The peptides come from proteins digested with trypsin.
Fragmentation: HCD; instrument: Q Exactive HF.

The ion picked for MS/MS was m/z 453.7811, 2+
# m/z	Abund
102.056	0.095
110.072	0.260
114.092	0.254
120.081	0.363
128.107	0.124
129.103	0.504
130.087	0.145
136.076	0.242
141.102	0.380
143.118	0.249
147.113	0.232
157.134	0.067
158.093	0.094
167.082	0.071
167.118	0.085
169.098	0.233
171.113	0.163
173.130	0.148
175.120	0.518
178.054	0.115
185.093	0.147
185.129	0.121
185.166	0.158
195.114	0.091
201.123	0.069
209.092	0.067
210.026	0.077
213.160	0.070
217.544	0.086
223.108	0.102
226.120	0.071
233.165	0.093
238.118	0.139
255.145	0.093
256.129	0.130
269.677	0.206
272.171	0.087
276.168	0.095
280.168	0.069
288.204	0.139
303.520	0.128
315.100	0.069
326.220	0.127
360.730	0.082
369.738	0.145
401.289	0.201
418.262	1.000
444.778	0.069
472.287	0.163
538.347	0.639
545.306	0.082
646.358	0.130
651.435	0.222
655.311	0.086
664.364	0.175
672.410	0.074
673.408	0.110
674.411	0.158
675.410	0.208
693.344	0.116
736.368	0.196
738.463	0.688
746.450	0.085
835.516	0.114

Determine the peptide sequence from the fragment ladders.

Precursor record: m/z 453.7811 | charge 2+ | neutral mass 905.548 Da.

y series read C-terminus first; origin at water plus a proton (19.018):
y1 175.120: +156.102 = R
y2 288.204: +113.084 = L/I
y3 401.289: +113.085 = L/I
y4 538.347: +137.058 = H
y5 651.435: +113.088 = L/I
y6 738.463: +87.028 = S
y7 835.516: +97.053 = P
MH+ exceeds the last y ion by 71.04, corresponding to A

The b ions, taken from the N-terminus, build up from a proton (1.007):
b2 169.098: +168.091 = possibly A + P
b3 256.129: +87.031 = S

It matches APSIHLIR, which is 905.545 Da by calculation. Telling L from I takes more than these masses.

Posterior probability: 99%
Identified fragments:
110.072 immonium H
141.102 a2
158.093 y1-NH3
167.082 int PS-H2O
169.098 b2
173.130 int SI-CO
175.120 y1
185.093 int PS
201.123 int SI
238.118 b3-H2O
256.129 b3
269.677 y4^2
288.204 y2
326.220 y5^2
360.730 y6-H2O^2
369.738 y6^2
401.289 y3
418.262 y7^2
444.778 p-H2O^2
538.347 y4
651.435 y5
738.463 y6
835.516 y7